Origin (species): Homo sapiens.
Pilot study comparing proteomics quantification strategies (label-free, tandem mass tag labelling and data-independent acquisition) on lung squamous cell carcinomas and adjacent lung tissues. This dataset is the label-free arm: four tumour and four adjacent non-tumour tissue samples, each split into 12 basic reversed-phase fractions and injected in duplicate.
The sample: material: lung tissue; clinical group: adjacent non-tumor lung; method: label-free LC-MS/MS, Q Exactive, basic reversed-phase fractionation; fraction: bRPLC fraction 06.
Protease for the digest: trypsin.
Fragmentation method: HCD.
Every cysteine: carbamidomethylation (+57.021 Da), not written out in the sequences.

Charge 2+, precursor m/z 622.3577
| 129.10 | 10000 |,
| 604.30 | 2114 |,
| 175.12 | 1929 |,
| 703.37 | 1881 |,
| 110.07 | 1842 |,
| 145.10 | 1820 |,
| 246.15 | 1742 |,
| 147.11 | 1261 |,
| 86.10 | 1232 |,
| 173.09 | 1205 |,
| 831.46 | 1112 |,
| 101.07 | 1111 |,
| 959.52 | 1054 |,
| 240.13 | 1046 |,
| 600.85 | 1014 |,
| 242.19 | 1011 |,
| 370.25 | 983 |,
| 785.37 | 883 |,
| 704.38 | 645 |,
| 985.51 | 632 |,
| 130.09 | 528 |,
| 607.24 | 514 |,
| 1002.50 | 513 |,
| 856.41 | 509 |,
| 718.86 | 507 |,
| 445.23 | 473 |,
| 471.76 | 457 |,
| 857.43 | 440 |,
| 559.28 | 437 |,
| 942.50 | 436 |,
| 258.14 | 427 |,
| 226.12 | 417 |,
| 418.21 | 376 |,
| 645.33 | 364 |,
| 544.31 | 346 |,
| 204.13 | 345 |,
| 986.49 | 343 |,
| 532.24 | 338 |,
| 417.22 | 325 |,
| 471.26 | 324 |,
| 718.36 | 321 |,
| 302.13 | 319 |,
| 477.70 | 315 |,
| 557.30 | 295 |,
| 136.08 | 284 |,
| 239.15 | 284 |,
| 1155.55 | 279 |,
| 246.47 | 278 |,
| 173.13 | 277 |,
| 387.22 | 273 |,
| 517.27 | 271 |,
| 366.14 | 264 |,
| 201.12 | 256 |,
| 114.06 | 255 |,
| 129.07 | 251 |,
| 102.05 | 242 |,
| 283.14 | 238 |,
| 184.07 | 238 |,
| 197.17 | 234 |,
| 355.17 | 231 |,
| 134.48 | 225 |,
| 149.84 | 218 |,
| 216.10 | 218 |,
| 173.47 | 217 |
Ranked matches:
* [+43.0058]-LKQKVSVNER - very high, 99%
Molecular formula: C52H94N18O17
Calculated monoisotopic mass: 1242.7044 Da
Explained intensity: 46%
Backbone bonds with an ion: 8 of 9
Protein's organism: Homo sapiens
Neutral mass: 1242.701 Da
Fragment annotation: imm L/I (86.10) | imm Q (101.07) | imm E (102.05) | a1 (129.10) | y1 (175.12) | y3 (418.21) | y8-H2O^2+ (471.26) | y8-NH3^2+ (471.76) | y4 (517.27) | y9^2+ (544.31) | y5 (604.30) | y6 (703.37) | y7 (831.46) | y8-NH3 (942.50) | y8 (959.52)